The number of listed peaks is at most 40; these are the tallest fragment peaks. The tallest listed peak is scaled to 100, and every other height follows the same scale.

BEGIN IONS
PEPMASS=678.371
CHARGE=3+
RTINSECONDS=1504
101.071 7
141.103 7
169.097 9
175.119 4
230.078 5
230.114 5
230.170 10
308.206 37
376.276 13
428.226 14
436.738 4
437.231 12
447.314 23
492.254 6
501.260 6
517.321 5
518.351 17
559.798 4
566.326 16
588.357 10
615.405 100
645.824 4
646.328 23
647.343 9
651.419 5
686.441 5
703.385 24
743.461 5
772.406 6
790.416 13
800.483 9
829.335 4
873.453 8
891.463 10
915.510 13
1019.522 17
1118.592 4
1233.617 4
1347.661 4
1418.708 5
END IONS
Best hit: [TMT6plex]-VSTADSTQVDGGAPAAK[TMT6plex]
Estimated probability: 0.99
Chemical formula: C80[13C]8H147N21[15N]2O31
Backbone bonds with an ion: 14 of 16
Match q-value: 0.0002
Protein match: Band 4.1-like protein 1 (Epb41l1, Q9WTP0)
Residues: 720-736
Species: Rattus norvegicus
Residues the ladder does not order: V1-T3
Fragment annotation: y1+ +K[TMT6plex] at 376.276, y2+ +A at 447.314, y3+ +A at 518.351, y4+ +P at 615.405, y4++ at 308.206, y5+ +A at 686.441, y6+ +G at 743.461, y7+ +G at 800.483, y8+ +D at 915.510, b3+ +[TMT6plex]-VST at 517.321, b4+ +A at 588.357, b5+ +D at 703.385, b6+ +S at 790.416, b7+ +T at 891.463, b8+ +Q at 1019.522, b9+ +V at 1118.592, b10+ +D at 1233.617, b12+ +GG at 1347.661, b13+ +A at 1418.708, b6-H2O+ at 772.406, b7-H2O+ at 873.453, AP-CO internal at 141.103, AP internal at 169.097, DGG internal at 230.078, TQ internal at 230.114, immonium Q at 101.071, tag ion at 230.170

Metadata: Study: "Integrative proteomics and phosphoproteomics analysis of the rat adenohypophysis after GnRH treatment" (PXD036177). Source organism: Rattus norvegicus. Sample conditions: material: adenohypophysis; multiplexed conditions: negative control and GnRH (gonadorelin) treated. The peptides come from proteins digested with trypsin. MS2 spectra: HCD, acquired on Q Exactive HF.